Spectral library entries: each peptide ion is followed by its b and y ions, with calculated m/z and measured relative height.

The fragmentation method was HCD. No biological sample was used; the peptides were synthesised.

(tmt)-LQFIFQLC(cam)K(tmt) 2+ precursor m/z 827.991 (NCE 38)
343.254	100	b1
376.276	68	y1
471.313	95	b2
536.306	82	y2
618.381	90	b3
649.390	56	y3
731.465	78	b4
777.449	43	y4
878.534	39	b5
924.517	84	y5
1006.592	44	b6
1037.602	36	y6
1119.676	12	b7
1184.670	36	y7
1279.707	11	b8
1312.729	35	y8

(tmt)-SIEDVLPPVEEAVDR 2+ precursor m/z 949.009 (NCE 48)
175.119	55	y1
290.146	6	y2
317.202	58	b1
389.214	3	y3
409.206	1	y7++
430.286	15	b2
460.251	13	y4
506.259	1	y9++
559.329	17	b3
589.294	6	y5
674.356	100	b4
718.337	1	y6
773.424	14	b5
886.508	6	b6
914.458	2	y8
1011.511	4	y9
1223.663	1	y11

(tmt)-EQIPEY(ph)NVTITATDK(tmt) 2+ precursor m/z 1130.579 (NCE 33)
359.213	16	b1
376.276	56	y1
487.271	68	b2
491.303	9	y2
592.350	11	y3
600.355	100	b3
663.387	11	y4
764.435	24	y5
826.451	8	b5
830.905	4	y12++
877.519	7	y6
978.567	15	y7
1069.480	4	b6
1183.523	6	b7
1191.678	5	y9
1282.592	8	b8
1434.708	4	y10
1660.803	39	y12

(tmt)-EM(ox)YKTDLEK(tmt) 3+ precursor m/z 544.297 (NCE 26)
309.705	7	y3++
359.213	5	b1
376.276	65	y1
399.207	14	b4++
417.742	15	y5++
449.731	35	b5++
481.790	6	y6++
505.318	100	y2
506.248	15	b2
507.244	81	b6++
563.786	32	b7++
618.402	60	y3
628.307	13	b8++
669.312	41	b3
733.429	54	y4
797.406	21	b4
834.477	43	y5

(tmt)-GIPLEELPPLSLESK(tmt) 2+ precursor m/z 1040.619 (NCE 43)
287.192	100	b1
376.276	16	y1
400.276	81	b2
463.308	26	y2
497.328	5	b3
501.805	1	y7++
550.332	5	y8++
592.350	13	y3
610.413	11	b4
705.434	7	y4
739.455	20	b5
792.466	13	y5
868.498	26	b6
905.551	4	y6
981.582	6	b7
1002.603	12	y7
1099.656	25	y8
1212.740	2	y9

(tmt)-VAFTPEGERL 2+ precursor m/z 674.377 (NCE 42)
132.102	4	y1
288.203	40	y2
302.158	4	y5++
329.239	100	b1
400.276	90	b2
417.246	2	y3
474.267	61	y4
547.344	75	b3
603.310	2	y5
608.830	4	b9++
648.392	67	b4
700.362	21	y6
801.410	6	y7
874.487	10	b6
931.509	6	b7
948.479	7	y8
1019.516	20	y9
1060.551	7	b8

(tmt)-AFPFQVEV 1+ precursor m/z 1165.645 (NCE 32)
301.207	47	b1
448.276	100	b2
545.328	6	b3
692.397	20	b4
718.377	11	y6
820.456	56	b5
865.445	7	y7
919.524	21	b6
1048.567	13	b7

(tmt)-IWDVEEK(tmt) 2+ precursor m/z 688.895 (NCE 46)
343.254	73	b1
376.276	41	y1
505.318	26	y2
529.334	16	b2
634.361	15	y3
644.361	100	b3
733.429	18	y4
743.429	9	b4
848.456	8	y5
872.472	7	b5
1034.536	5	y6